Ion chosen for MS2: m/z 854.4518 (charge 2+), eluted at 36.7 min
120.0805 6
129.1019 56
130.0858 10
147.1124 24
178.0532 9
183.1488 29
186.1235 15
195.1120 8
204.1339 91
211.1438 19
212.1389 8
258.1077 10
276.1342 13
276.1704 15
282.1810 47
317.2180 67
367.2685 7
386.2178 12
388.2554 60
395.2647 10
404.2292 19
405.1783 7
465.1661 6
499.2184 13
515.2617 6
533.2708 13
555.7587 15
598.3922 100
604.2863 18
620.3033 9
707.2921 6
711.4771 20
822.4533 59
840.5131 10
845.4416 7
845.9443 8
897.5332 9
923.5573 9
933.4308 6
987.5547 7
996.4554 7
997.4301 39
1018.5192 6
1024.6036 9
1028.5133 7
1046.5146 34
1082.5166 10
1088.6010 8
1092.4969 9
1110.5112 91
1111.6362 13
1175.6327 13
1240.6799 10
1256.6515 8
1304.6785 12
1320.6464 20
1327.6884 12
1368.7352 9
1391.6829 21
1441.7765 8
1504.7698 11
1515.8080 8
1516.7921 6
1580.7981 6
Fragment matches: 147.1124 = y1 +K, 204.1339 = y2 +G, 317.2180 = y3 +L, 388.2554 = y4 +A, 598.3922 = y6 +PI, 711.4771 = y7 +L, 840.5131 = y8 +E, 987.5547 = y9 +M(ox), 1088.6010 = y10 +T, 1175.6327 = y11 +S, 1304.6785 = y12 +E, 276.1704 = b2 +KF, 404.2292 = b3 +Q, 533.2708 = b4 +E, 620.3033 = b5 +S, 997.4301 = b8 +TM(ox)E, 499.2184 = b8^2, 1110.5112 = b9 +L, 555.7587 = b9^2, 604.2863 = b10^2 +P, 1320.6464 = b11 +I, 1391.6829 = b12 +A, 1504.7698 = b13 +L, 129.1019 = y1-H2O, 130.0858 = y1-NH3, 186.1235 = y2-H2O, 923.5573 = y9-CH4SO, 1024.6036 = y10-CH4SO, 1111.6362 = y11-CH4SO, 1240.6799 = y12-CH4SO, 1368.7352 = y13-CH4SO, 1515.8080 = y14-CH4SO, 386.2178 = b3-H2O, 515.2617 = b4-H2O, 933.4308 = b8-CH4SO, 1046.5146 = b9-CH4SO, 1092.4969 = b9-H2O, 1256.6515 = b11-CH4SO, 1327.6884 = b12-CH4SO, 1082.5166 = a9, 822.4533 = precursor-CH4SO^2, 845.4416 = precursor-H2O^2, 845.9443 = precursor-NH3^2, 183.1488 = internal LP-CO, 211.1438 = internal LP, 258.1077 = internal QE, 276.1342 = internal FQ, 282.1810 = internal PIA, 395.2647 = internal LPIA, 405.1783 = internal FQE, 465.1661 = internal ESTM(ox), 120.0805 = F immonium
Candidates:
- KFQESTM(ox)ELPIALGK [very strong, 99%]
Modifications: oxidation on M7; Chemical formula: C76H126N18O24S; Monoisotopic mass: 1706.8913 Da; Precursor error: -1.3 ppm; Stretches of unproven order: K1-F2

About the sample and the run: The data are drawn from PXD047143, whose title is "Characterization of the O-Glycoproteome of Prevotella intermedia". Source species: Prevotella intermedia ATCC 25611 = DSM 20706. Cells lysed and fractionated; SDS-PAGE into 12 gel segments, in-gel trypsin digestion; Dionex UHPLC with Orbitrap Fusion Lumos, FAIMS, HCD/CID/ETD/EThcD. Conditions of this sample: strain: ATCC 25611. Peptides were produced with trypsin as the protease. The instrument used was Orbitrap Fusion Lumos.